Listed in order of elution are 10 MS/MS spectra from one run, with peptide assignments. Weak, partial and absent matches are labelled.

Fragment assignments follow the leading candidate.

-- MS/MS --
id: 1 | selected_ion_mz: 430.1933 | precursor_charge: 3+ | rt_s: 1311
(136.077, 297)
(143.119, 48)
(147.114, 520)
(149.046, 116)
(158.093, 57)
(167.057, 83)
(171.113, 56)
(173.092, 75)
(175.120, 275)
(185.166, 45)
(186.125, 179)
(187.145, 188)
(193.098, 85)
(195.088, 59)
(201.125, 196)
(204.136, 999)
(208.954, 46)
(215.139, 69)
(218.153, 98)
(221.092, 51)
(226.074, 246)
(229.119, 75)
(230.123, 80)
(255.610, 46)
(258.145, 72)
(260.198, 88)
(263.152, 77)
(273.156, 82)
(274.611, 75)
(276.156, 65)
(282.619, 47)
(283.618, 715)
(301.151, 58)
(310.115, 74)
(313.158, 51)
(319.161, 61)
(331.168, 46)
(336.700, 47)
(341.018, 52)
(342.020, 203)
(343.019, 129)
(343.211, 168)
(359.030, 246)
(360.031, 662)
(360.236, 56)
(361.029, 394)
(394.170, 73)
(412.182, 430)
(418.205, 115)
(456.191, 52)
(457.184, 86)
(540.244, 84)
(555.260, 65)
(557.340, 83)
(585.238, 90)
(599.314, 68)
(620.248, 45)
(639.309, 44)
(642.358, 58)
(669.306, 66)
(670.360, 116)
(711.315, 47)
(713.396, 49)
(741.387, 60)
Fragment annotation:
- Y immonium, 136.077
- y_1-NH3+, 158.093
- y_1+, 175.120
- b_2+, 195.088
- b_3+, 310.115
- y_3+, 418.205
- b_4+, 457.184
- y_4+, 555.260
- b_5+, 620.248
- y_5+, 669.306
Candidate sequences:
- HGDFYNHQDR - favoured, 70%

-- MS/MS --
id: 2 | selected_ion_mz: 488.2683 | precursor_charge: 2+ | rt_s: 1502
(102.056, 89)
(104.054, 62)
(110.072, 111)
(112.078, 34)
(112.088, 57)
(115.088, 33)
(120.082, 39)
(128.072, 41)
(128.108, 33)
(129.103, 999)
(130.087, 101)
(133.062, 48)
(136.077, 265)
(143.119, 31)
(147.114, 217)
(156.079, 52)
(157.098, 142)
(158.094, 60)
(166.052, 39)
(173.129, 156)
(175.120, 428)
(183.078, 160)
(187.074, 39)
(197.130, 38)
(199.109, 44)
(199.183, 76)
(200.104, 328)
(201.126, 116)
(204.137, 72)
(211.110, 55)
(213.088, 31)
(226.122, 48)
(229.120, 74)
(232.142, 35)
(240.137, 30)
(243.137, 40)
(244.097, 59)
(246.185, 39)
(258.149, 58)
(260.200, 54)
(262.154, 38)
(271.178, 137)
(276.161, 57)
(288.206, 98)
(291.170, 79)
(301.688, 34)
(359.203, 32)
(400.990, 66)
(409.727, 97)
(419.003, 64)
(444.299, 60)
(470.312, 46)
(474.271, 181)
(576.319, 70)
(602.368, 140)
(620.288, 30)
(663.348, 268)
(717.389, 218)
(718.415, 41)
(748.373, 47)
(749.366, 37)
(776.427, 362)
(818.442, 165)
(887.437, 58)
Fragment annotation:
- E immonium, 102.056
- R-NH3 immonium, 112.088
- a_2+, 129.103
- b_2+, 157.098
- y_1-NH3+, 158.094
- internal VT-CO, 173.129
- y_1+, 175.120
- internal GE, 187.074
- internal VT, 201.126
- b_3-H2O+, 240.137
- internal EL, 243.137
- b_3+, 258.149
- y_2-NH3+, 271.178
- y_2+, 288.206
- y_5++, 301.688
- y_6++, 359.203
- y_7++, 409.727
- y_4+, 474.271
- y_5+, 602.368
- y_6+, 717.389
- y_7+, 818.442
Candidate sequences:
- GVTDKGELR as its M+1 isotope - probable, 90%

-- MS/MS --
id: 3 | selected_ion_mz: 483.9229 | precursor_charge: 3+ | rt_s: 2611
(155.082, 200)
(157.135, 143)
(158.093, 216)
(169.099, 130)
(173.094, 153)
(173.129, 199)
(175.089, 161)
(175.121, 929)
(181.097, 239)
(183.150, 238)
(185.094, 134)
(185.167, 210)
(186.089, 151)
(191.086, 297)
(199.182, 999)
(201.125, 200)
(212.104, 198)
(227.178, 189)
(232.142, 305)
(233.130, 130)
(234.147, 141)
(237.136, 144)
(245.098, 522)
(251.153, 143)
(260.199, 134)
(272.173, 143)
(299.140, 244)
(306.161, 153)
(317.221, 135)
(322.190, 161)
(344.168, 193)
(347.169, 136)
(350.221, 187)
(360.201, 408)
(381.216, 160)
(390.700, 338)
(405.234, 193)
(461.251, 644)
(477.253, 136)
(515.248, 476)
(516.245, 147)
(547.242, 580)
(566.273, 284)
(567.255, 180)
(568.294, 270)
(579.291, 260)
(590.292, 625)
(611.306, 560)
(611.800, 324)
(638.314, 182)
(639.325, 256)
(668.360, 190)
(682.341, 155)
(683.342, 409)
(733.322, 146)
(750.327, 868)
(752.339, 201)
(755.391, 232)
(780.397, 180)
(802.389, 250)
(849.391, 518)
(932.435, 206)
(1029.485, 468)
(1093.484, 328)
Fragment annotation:
- y_1-NH3+, 158.093
- y_1+, 175.121
- a_2+, 199.182
- b_2+, 227.178
- internal PM[+15.9949]V, 344.168
- y_3+, 360.201
- y_4+, 461.251
- parent-H2O+++, 477.253
- y_9-CH4SO++, 515.248
- y_9++, 547.242
- y_5+, 590.292
- y_6+, 750.327
- y_7+, 849.391
- y_8-CH4SO+, 932.435
- y_9-CH4SO+, 1029.485
- y_9+, 1093.484
Candidate sequences:
- LLKPM[+15.9949]VC[+57.0215]ETGQR as its M+2 isotope - probable, 90%
- LLKP[+15.9949]MVC[+57.0215]ETGQR as its M+2 isotope - outside chance, 10%
Localization is not certain.

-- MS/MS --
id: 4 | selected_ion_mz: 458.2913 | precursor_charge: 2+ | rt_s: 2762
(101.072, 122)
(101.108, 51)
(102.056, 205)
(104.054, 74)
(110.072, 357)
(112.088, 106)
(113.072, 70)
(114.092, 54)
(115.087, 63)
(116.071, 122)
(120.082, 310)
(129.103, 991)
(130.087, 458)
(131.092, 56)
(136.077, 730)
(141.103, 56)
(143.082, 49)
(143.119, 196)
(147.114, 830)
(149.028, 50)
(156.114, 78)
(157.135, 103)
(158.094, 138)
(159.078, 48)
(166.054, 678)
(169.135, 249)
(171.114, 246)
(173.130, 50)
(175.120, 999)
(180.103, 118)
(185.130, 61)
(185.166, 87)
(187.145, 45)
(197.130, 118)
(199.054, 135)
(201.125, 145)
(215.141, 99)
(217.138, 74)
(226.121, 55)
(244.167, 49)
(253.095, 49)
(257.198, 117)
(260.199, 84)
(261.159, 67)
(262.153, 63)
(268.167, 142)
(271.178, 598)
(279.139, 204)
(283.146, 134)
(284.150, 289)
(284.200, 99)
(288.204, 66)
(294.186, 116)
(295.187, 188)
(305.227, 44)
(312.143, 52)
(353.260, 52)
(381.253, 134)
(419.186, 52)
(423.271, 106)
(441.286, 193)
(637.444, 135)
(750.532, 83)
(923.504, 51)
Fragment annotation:
- a_1+, 101.108
- y_1-CH4SO+, 102.056
- M immonium, 104.054
- y_1+, 166.054
- y_2-CH4SO+, 215.141
- b_2+, 257.198
- y_2+, 279.139
- b_6+, 637.444
- b_7+, 750.532
Candidate sequences:
- KKPVALLM[+15.9949] - outside chance, 35%

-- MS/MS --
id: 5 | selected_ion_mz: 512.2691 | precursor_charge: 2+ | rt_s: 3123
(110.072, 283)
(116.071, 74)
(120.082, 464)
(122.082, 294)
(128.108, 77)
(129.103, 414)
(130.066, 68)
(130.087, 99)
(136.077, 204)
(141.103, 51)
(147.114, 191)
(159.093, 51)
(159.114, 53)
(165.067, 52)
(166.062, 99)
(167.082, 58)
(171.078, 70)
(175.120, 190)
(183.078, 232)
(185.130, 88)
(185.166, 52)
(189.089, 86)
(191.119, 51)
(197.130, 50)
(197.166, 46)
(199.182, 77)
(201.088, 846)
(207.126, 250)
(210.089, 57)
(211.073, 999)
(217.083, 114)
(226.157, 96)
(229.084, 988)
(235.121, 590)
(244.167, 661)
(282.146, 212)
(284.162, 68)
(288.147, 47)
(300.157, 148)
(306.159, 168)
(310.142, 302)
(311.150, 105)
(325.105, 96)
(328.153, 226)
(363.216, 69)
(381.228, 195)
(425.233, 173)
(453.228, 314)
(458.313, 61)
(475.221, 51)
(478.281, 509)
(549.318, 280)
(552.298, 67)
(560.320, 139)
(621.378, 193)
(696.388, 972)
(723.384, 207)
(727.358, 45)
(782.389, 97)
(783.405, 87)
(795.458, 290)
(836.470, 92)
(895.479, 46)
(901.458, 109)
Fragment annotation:
- H immonium, 110.072
- F immonium, 120.082
- y_1-H2O+, 129.103
- y_1-NH3+, 130.087
- y_1+, 147.114
- a_2+, 201.088
- internal PH-CO, 207.126
- b_2-H2O+, 211.073
- y_2-H2O+, 226.157
- b_2+, 229.084
- internal PH, 235.121
- y_2+, 244.167
- a_3+, 300.157
- internal APH, 306.159
- b_3-H2O+, 310.142
- b_3+, 328.153
- y_3-H2O+, 363.216
- y_3+, 381.228
- internal FAPH, 453.228
- b_4+, 475.221
- y_4+, 478.281
- y_5+, 549.318
- y_6+, 696.388
- y_7+, 795.458
Candidate sequences:
- [+26.0157]-DSVFAPHPK - probable, 85%

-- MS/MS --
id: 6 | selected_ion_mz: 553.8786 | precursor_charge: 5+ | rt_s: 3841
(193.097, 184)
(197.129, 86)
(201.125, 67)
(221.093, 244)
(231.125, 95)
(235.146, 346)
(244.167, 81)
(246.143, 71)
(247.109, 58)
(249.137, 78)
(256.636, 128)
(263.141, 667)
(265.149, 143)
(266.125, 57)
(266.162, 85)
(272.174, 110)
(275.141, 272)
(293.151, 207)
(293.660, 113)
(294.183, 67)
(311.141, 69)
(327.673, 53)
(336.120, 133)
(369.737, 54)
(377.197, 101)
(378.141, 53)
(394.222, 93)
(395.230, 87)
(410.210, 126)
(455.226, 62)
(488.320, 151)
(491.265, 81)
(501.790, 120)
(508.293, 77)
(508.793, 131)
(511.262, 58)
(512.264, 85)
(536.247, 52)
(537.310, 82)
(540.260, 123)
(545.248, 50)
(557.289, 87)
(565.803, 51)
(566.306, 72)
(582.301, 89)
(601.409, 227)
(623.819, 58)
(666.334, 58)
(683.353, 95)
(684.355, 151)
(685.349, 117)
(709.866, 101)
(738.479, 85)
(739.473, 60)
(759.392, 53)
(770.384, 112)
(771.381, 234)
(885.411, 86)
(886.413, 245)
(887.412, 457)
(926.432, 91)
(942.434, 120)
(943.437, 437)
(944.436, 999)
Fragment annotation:
- b_2-NH3+, 249.137
- b_2+, 266.162
- b_5++, 327.673
- b_3-NH3+, 377.197
- b_3+, 394.222
- y_4+, 488.320
- y_8++, 508.293
- b_4-NH3+, 540.260
- b_4+, 557.289
- y_9++, 565.803
- y_5+, 601.409
- b_11-NH3++, 666.334
Candidate sequences:
- KHQYPVEEHTVATDDGYH[+57.0215]LTVLR - outside chance, 25%

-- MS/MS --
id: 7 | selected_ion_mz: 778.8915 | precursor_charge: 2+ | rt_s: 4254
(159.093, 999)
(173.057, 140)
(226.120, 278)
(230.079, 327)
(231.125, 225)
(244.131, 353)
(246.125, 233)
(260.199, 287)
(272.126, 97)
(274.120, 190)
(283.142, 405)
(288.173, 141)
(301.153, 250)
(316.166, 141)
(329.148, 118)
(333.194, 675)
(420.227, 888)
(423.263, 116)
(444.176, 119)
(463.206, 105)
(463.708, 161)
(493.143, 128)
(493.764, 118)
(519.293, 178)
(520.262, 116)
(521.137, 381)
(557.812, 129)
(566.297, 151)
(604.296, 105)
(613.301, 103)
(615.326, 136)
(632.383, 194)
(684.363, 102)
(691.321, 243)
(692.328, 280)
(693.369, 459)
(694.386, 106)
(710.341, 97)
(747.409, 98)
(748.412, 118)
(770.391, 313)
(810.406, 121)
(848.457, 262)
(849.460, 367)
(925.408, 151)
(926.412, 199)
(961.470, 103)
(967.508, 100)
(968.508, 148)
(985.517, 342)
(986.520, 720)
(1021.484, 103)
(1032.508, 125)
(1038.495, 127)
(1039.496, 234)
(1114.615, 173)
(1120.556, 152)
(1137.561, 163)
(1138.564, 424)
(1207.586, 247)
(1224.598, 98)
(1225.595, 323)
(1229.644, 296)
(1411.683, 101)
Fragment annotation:
- W immonium, 159.093
- b_2+, 173.057
- b_3+, 230.079
- internal DGV, 272.126
- a_4+, 301.153
- y_2-NH3+, 316.166
- b_4+, 329.148
- y_2+, 333.194
- y_3+, 420.227
- b_5+, 444.176
- b_9++, 463.206
- y_4+, 519.293
- y_5+, 632.383
- b_7-H2O+, 691.321
- y_6+, 747.409
- y_7+, 848.457
- b_9+, 925.408
- y_8-H2O+, 967.508
- y_8+, 985.517
- b_10+, 1038.495
- b_11+, 1137.561
- b_12+, 1224.598
Candidate sequences:
- GDGVDKHTDLVSWK - secure, 99%

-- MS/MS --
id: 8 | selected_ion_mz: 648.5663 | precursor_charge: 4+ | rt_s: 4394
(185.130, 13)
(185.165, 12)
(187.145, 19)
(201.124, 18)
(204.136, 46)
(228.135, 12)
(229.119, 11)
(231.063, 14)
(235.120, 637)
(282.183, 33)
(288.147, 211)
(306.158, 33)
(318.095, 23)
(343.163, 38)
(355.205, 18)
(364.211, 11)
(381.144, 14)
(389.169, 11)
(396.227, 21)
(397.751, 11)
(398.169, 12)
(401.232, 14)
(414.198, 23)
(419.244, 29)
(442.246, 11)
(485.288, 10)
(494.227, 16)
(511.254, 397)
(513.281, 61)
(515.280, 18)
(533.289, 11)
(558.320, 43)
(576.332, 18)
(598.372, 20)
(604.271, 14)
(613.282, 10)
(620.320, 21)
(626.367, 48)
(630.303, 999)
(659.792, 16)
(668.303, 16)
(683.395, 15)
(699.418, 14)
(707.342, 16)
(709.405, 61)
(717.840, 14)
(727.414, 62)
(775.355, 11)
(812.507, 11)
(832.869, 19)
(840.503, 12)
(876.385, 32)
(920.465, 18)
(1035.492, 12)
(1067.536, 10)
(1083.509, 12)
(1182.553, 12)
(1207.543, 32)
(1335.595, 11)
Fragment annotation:
- y_2+, 204.136
- b_7-H2O++, 355.205
- b_7++, 364.211
- b_4+, 442.246
- a_5+, 485.288
- b_5+, 513.281
- a_6+, 598.372
- y_12++, 604.271
- b_12-NH3++, 620.320
- b_6+, 626.367
- y_13-NH3++, 659.792
- y_13++, 668.303
- a_7+, 699.418
- y_7+, 707.342
- b_7-H2O+, 709.405
- y_14++, 717.840
- b_7+, 727.414
- y_15++, 775.355
- a_8+, 812.507
- y_16++, 832.869
- b_8+, 840.503
- y_17++, 876.385
- y_9+, 920.465
- y_10+, 1035.492
- y_12+, 1207.543
- y_13+, 1335.595
Candidate sequences:
- RDGLALTLSN[+0.9840]DVQGDDGRPAYGDGK - secure, 98%

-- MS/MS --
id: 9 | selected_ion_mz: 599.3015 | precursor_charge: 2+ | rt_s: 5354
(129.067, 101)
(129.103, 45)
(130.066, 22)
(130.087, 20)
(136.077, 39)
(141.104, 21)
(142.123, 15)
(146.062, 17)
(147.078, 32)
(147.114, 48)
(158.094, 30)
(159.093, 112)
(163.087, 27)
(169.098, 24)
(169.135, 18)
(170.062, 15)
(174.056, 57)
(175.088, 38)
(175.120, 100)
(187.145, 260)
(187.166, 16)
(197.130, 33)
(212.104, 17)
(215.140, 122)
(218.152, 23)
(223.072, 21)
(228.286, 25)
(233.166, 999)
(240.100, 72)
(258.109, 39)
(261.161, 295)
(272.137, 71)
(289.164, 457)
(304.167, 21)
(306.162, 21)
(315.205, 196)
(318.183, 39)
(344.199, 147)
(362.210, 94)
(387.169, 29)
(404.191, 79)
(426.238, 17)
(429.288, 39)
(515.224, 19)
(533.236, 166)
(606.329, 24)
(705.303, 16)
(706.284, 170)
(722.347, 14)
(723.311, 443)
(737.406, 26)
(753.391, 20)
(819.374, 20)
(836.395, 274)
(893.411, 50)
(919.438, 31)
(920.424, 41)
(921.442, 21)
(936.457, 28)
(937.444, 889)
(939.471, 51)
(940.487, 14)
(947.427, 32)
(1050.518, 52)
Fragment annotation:
- y_1-NH3+, 158.094
- W immonium, 159.093
- y_1+, 175.120
- internal IT-CO, 187.145
- internal IT-H2O, 197.130
- internal IT, 215.140
- a_2+, 233.166
- b_2+, 261.161
- y_2-NH3+, 272.137
- y_2+, 289.164
- internal LW[+3.9949], 304.167
- b_3-H2O+, 344.199
- b_3+, 362.210
- y_3-NH3+, 387.169
- y_3+, 404.191
- y_4-H2O+, 515.224
- y_4+, 533.236
- y_5-H2O+, 705.303
- y_5-NH3+, 706.284
- y_5+, 723.311
- y_6-NH3+, 819.374
- y_6+, 836.395
- y_7-H2O+, 919.438
- y_7-NH3+, 920.424
- y_7+, 937.444
Candidate sequences:
- FITLW[+3.9949]EDNR - probable, 90%

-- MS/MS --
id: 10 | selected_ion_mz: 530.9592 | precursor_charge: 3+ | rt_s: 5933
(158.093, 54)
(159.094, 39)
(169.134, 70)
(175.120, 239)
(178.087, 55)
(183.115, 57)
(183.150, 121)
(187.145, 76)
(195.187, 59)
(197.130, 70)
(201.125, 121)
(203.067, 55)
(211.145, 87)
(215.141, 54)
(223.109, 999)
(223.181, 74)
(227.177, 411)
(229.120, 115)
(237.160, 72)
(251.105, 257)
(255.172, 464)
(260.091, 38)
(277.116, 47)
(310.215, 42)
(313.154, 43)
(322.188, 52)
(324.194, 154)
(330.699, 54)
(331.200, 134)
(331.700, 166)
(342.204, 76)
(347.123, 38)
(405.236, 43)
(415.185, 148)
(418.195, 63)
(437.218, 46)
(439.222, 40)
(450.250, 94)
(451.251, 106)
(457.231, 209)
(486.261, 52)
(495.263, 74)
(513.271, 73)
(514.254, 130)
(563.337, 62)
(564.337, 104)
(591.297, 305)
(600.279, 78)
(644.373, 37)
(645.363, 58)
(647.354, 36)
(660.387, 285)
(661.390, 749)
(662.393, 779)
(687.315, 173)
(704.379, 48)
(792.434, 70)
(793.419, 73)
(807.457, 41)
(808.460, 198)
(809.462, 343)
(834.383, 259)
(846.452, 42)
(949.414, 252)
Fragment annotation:
- y_1-NH3+, 158.093
- y_1+, 175.120
- a_2+, 183.150
- b_2+, 211.145
- b_3+, 310.215
- y_5+, 591.297
- y_6+, 704.379
Candidate sequences:
- LPVLYYHIPSMTR as its M+1 isotope - uncertain, 55%

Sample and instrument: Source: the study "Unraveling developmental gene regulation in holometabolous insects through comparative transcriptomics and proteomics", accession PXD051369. Source species: Bombyx mori. Proteins were subjected to digestion with trypsin. Acquisition: HCD on Orbitrap Exploris 480.